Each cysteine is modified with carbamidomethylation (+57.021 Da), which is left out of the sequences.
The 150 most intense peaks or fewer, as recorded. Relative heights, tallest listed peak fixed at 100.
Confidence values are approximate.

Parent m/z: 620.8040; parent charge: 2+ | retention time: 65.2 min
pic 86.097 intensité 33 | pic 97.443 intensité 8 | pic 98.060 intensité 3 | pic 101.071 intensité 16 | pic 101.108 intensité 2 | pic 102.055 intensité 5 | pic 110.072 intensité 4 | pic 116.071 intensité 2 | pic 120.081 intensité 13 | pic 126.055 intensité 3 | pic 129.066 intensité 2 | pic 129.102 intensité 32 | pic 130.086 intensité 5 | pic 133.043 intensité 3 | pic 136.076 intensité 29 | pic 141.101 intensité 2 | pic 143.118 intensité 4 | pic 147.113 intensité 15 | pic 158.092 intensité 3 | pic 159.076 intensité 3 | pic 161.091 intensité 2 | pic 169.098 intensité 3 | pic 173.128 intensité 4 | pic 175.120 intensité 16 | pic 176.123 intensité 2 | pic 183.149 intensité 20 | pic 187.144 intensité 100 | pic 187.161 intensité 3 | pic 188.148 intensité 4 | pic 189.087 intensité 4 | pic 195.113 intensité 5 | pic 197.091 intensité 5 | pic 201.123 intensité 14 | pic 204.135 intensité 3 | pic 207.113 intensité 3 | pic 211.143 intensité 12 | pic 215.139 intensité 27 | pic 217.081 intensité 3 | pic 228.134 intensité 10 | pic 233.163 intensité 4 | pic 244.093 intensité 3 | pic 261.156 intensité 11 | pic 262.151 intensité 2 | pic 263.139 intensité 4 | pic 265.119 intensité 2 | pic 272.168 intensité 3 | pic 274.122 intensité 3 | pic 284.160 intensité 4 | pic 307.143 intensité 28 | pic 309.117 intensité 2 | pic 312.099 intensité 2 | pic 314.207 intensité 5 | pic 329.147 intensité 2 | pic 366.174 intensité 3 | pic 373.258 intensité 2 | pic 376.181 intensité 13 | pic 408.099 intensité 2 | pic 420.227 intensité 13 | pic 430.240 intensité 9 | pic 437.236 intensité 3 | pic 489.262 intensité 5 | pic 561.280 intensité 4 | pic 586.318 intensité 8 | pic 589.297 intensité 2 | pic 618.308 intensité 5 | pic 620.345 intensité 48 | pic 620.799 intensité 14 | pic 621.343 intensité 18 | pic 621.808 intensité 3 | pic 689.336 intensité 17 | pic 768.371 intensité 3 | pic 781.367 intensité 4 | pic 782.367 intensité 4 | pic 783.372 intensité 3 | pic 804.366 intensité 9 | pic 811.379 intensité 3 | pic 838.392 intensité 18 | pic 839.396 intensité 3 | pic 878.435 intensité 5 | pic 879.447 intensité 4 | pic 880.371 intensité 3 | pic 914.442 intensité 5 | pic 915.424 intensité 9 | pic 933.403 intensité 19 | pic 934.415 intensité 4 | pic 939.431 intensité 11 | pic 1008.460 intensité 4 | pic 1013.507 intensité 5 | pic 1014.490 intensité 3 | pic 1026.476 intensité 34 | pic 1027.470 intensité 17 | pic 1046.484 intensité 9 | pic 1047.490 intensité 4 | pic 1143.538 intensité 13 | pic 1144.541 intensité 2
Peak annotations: y1 = 147.113, y2 = 204.135, y3 = 261.156, y4 = 376.181, y5 = 489.262, y6 = 618.308, y7 = 781.367, y8 = 838.392, y9 = 939.431, y10 = 1026.476, b2 = 215.139, y1-H2O = 129.102, y1-NH3 = 130.086, y10-H2O = 1008.460, y11-H2O²⁺ = 561.280, b3-H2O = 284.160, a2 = 187.144, TG internal = 159.076, ST-CO internal = 161.091, LS-CO internal = 173.128, ST internal = 189.087, LS internal = 201.123, L/I immonium = 86.097, K immonium = 101.108, E immonium = 102.055, Y immonium = 136.076, a2 M+1 = 188.148, y7 M+1 = 782.367, y7 M+2 = 783.372, y8 M+1 = 839.396
Likeliest peptide: TLSTGYEIDGGK, probability 99%
Mods: none; Chemical formula: C53H85N13O21; Error: -3.9 ppm; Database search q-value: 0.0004; Protein match: DmX-like protein 1 (Dmxl1, Q6PNC0); Location: 2037-2048; Neutral mass: 1239.593 Da; Order not shown by the fragments: T1-L2

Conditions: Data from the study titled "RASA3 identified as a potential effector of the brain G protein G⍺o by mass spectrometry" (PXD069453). The sample under study is from Mus musculus. Sample conditions: material: whole brain lysate immunoprecipitate; treatment: anti-Gαo IP, GDP; dose: 100 µM nucleotide; extract: gel plug in-gel tryptic digest. Cleavage enzyme: trypsin. Note that the data were acquired on Q Exactive Plus with HCD fragmentation.